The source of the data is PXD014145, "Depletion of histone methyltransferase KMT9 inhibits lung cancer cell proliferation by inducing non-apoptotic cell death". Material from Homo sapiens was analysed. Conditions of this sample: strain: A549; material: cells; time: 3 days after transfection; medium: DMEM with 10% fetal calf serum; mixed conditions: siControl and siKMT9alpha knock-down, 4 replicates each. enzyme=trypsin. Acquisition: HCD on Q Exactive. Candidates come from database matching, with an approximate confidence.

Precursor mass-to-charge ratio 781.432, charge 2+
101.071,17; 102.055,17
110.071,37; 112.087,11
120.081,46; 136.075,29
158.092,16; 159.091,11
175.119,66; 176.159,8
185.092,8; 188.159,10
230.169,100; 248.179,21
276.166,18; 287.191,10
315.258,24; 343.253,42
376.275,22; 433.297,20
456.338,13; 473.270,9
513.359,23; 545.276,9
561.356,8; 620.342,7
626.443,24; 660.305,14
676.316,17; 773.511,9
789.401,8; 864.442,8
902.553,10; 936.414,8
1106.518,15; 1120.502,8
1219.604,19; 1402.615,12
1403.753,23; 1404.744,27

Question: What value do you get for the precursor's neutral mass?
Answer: The value is 1560.849 Da, the product of (m/z − 1.00728) and 2.

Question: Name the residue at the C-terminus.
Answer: Arginine (R).

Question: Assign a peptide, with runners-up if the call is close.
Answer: (tmt)-LLGIFEQNQDR (very high, 99%)

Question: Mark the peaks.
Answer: 101.071 imm Q; 102.055 imm E; 112.087 imm R-NH3; 120.081 imm F; 158.092 y1-NH3; 175.119 y1; 230.169 whole tag; 315.258 a1; 343.253 b1; 456.338 b2; 513.359 b3; 626.443 b4; 660.305 y5; 773.511 b5; 902.553 b6; 936.414 y7; 1106.518 y9; 1219.604 y10